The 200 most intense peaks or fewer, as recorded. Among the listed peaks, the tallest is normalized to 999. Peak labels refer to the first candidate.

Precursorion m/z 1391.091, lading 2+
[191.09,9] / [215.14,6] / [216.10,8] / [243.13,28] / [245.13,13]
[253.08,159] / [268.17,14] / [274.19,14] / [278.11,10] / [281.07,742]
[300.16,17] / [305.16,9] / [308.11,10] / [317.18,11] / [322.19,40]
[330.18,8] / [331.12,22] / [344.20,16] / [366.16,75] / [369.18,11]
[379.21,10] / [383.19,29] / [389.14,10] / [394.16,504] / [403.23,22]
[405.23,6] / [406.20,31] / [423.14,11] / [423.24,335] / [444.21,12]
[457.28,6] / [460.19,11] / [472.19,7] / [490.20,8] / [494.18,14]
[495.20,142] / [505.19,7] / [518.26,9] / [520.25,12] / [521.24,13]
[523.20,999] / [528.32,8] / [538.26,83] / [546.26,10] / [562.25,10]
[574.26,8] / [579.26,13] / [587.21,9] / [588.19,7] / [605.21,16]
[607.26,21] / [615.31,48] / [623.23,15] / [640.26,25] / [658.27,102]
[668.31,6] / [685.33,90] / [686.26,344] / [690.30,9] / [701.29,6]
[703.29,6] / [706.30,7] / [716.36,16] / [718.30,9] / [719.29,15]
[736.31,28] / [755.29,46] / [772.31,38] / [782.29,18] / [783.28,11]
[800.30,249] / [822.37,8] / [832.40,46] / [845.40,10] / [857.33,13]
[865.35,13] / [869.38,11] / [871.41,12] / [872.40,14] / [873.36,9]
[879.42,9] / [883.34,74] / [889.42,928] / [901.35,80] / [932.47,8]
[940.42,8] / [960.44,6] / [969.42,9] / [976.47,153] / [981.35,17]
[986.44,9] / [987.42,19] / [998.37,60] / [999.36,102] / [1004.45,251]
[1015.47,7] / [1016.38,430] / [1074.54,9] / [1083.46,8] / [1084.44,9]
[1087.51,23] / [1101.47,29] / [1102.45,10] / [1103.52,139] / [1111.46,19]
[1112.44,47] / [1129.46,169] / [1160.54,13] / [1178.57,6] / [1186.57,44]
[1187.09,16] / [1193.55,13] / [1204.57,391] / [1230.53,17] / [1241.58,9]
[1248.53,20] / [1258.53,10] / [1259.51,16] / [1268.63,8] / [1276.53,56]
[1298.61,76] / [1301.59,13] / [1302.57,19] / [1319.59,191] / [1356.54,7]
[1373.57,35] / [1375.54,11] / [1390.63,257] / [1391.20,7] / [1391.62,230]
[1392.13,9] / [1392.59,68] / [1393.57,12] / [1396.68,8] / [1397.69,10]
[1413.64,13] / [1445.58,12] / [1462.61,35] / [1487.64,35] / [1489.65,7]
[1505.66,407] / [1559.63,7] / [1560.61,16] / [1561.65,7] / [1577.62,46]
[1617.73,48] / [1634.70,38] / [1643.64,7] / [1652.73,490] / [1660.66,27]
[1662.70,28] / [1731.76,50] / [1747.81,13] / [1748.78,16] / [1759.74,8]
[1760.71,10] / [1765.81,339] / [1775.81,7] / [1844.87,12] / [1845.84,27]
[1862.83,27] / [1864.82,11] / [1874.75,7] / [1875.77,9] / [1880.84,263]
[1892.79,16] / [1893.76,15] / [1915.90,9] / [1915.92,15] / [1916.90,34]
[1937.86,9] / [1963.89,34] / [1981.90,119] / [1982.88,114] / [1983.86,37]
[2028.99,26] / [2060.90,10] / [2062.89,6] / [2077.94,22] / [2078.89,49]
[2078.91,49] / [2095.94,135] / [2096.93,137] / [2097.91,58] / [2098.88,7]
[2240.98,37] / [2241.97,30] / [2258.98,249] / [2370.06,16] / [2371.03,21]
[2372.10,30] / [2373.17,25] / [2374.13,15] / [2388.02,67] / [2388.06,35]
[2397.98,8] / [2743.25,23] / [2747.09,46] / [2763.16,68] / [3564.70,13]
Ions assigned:
* 322.19 = y2
* 423.24 = y3
* 538.26 = y4
* 685.33 = y5
* 832.40 = y6
* 889.42 = y7
* 1004.45 = y8
* 1103.52 = y9
* 1204.57 = y10
* 1319.59 = y11
* 1505.66 = y13
* 1652.73 = y14
* 1765.81 = y15
* 1880.84 = y16
* 1981.90 = y17
* 2095.94 = y18
* 2258.98 = y19
* 2388.02 = y20
* 281.07 = b2
* 394.16 = b3
* 523.20 = b4
* 686.26 = b5
* 800.30 = b6
* 901.35 = b7
* 1016.38 = b8
* 1129.46 = b9
* 1276.53 = b10
* 1462.61 = b12
* 1577.62 = b13
* 305.16 = y2-NH3
* 405.23 = y3-H2O
* 520.25 = y4-H2O
* 521.24 = y4-NH3
* 668.31 = y5-NH3
* 871.41 = y7-H2O
* 872.40 = y7-NH3
* 986.44 = y8-H2O
* 987.42 = y8-NH3
* 1301.59 = y11-H2O
* 1302.57 = y11-NH3
* 1487.64 = y13-H2O
* 1634.70 = y14-H2O
* 1747.81 = y15-H2O
* 1748.78 = y15-NH3
* 1862.83 = y16-H2O
* 1963.89 = y17-H2O
* 2078.89 = y18-NH3
* 2240.98 = y19-H2O
* 505.19 = b4-H2O
* 782.29 = b6-H2O
* 783.28 = b6-NH3
* 883.34 = b7-H2O
* 998.37 = b8-H2O
* 999.36 = b8-NH3
* 1111.46 = b9-H2O
* 1112.44 = b9-NH3
* 1258.53 = b10-H2O
* 1259.51 = b10-NH3
* 1445.58 = b12-NH3
* 1660.66 = b14-H2O
* 1759.74 = b15-H2O
* 1760.71 = b15-NH3
* 1874.75 = b16-H2O
* 253.08 = a2
* 366.16 = a3
* 495.20 = a4
* 658.27 = a5
* 772.31 = a6
* 873.36 = a7
* 1101.47 = a9
* 1248.53 = a10
* 215.14 = int. LE-CO
* 216.10 = int. NT
* 243.13 = int. LE
* 278.11 = int. YN
* 331.12 = int. NTD
* 406.20 = int. LEY
* 444.21 = int. NTDL
* 1875.77 = b16-H2O isotope
Candidate sequences:
1. C[+39.9949]HLEYNTDLFDADTVDGFFDTFR, probability 75%
Neutral mass: 2780.167 Da

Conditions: The sample was sourced from Streptomyces rimosus subsp. rimosus. Sample details: material: cells. Digestion: trypsin. Instrument: Q Exactive HF. Processing: isotope clusters collapsed and converted to charge 1; other peaks left as measured.